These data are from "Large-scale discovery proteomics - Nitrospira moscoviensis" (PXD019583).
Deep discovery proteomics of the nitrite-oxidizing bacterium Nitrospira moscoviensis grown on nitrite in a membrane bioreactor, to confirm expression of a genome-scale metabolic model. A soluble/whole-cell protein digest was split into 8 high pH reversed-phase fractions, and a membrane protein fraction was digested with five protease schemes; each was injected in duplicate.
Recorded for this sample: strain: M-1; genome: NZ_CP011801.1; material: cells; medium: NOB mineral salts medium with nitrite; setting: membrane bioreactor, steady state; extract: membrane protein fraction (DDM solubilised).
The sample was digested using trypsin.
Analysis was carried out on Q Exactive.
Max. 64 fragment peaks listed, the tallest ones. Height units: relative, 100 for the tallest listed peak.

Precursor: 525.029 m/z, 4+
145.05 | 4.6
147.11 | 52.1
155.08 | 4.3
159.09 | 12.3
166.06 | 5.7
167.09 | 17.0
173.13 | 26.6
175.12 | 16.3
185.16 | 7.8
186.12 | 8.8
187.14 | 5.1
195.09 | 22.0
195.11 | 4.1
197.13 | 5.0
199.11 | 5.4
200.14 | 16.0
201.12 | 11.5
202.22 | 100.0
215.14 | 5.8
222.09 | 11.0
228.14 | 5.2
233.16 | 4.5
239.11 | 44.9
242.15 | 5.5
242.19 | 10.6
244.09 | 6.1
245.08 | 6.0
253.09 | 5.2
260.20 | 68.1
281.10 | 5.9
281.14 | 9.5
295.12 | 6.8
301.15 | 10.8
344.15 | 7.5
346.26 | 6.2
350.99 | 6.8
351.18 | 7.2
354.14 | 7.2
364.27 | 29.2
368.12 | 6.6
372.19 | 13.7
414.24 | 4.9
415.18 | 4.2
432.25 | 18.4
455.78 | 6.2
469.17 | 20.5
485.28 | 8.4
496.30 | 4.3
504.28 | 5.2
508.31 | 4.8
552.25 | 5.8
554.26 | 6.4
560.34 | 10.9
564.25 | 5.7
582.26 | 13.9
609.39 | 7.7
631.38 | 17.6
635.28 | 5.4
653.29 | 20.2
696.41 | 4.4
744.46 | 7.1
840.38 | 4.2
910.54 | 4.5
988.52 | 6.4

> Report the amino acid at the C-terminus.
Residue: lysine (K).

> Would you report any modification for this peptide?
Modifications to report: none.

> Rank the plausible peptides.
1) THDDLAKSLQDEIAKGDIK [99%]

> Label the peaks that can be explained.
147.11 y1 | 239.11 b2 | 242.19 y2-H2O | 260.20 y2 | 301.15 internal-KGD | 344.15 internal-DDL | 354.14 b3 | 368.12 internal-HDD | 372.19 internal-AKGD | 414.24 y4-H2O | 415.18 internal-DDLA | 432.25 y4 | 469.17 b4 | 554.26 a5 | 560.34 y5 | 564.25 b5-H2O | 582.26 b5 | 631.38 y6 | 635.28 b6-H2O | 653.29 b6 | 744.46 y7

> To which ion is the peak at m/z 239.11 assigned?
Ion: b2. m/z: 239.11. Corresponds to the first 2 residues (TH), charge 1+.

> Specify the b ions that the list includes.
b2, b3, b4, b5 and b6.

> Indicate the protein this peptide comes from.
OmpA-like domain-containing protein (NITMOv2_2507, A0A0K2GD97), residues 356 to 374.